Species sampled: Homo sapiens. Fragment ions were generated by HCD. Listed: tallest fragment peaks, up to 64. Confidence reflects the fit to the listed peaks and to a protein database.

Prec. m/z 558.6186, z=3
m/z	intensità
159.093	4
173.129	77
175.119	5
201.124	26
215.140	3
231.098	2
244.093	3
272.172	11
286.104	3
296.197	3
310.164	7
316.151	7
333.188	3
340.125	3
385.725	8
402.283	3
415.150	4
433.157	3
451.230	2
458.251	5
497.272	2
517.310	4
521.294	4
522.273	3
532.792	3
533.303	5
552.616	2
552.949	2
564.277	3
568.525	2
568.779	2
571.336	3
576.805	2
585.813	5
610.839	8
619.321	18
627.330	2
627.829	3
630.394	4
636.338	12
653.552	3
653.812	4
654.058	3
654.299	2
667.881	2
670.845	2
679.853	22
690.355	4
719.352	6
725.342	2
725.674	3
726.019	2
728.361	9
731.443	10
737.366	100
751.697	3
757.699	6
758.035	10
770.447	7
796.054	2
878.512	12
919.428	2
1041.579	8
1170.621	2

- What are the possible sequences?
  SLDSTEYFTLDVKR
Conf.: confident

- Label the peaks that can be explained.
  173.129 is a2, 175.119 is y1, 201.124 is b2, 215.140 is TL internal, 231.098 is TE internal, 316.151 is b3, 402.283 is y3, 433.157 is DSTE internal, 517.310 is y4, 521.294 is y8(2+), 552.616 is precursor-H2O(3+), 552.949 is precursor-NH3(3+), 576.805 is y9-H2O(2+), 585.813 is y9(2+), 627.330 is y10-H2O(2+), 627.829 is y10-NH3(2+), 630.394 is y5, 636.338 is y10(2+), 670.845 is y11-H2O(2+), 679.853 is y11(2+), 728.361 is y12-H2O(2+), 731.443 is y6, 737.366 is y12(2+), 878.512 is y7, 1041.579 is y8, 1170.621 is y9

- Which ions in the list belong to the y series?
  y1, y3, y4, y5, y6, y7, y8, y9, y10, y11 and y12.

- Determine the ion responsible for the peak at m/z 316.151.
  m/z 316.151, ion b3, the first 3 residues (SLD), charge 1+.

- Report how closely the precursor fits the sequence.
  The calculated value is m/z 558.6175, and the resulting error is +1.9 ppm.